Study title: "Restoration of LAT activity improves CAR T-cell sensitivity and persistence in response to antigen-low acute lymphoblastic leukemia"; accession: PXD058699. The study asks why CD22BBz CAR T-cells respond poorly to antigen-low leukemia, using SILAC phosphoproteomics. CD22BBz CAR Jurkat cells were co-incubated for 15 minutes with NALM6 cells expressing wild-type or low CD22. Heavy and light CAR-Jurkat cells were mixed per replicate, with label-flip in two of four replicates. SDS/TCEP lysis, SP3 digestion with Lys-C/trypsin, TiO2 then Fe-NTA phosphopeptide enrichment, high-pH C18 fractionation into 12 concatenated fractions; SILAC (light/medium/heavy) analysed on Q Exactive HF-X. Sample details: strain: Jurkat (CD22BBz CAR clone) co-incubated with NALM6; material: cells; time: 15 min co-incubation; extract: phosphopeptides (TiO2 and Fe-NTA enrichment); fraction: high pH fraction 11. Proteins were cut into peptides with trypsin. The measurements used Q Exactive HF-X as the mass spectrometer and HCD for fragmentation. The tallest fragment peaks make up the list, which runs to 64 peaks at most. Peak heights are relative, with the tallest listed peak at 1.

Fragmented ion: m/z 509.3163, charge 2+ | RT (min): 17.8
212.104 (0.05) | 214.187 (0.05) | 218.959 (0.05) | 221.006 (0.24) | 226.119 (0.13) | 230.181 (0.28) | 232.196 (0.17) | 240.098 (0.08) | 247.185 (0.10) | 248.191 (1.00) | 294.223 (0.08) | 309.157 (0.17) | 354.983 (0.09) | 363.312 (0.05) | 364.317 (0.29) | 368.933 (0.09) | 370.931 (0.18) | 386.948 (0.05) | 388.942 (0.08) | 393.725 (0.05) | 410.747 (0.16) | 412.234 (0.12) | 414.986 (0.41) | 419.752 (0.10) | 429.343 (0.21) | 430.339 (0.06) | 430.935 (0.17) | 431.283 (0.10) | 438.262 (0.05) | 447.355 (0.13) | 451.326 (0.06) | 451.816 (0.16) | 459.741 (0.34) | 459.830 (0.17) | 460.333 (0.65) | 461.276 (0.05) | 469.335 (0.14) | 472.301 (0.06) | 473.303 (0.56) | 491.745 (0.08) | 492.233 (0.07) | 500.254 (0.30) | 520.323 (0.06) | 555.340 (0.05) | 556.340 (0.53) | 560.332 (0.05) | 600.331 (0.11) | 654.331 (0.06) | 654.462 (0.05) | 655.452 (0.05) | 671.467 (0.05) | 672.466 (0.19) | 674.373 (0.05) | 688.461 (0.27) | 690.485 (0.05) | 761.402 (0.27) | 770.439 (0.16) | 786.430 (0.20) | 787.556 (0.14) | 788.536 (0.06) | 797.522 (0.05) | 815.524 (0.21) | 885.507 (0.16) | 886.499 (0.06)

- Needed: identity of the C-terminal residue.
  Residue: lysine (K).

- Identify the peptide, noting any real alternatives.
  K(+4.03)VK(+4.03)T(+79.97)PQPK(+4.03), 99%

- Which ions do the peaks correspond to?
  248.191: y2
473.303: y4
786.430: y6
393.725: y6 2+
885.507: y7
232.196: b2
364.317: b3
770.439: b6
230.181: y2-H2O
556.340: y5-H3PO4
688.461: y6-H3PO4
214.187: b2-H2O
447.355: b4-H3PO4
672.466: b6-H3PO4
460.333: precursor-H3PO4 2+
226.119: internal PQ

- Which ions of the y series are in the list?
  y2, y4, y6 and y7.

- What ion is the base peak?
  The ion at m/z 248.191 is y2, corresponding to the last 2 residues (PK), charge 1+.

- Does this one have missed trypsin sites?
  Zero.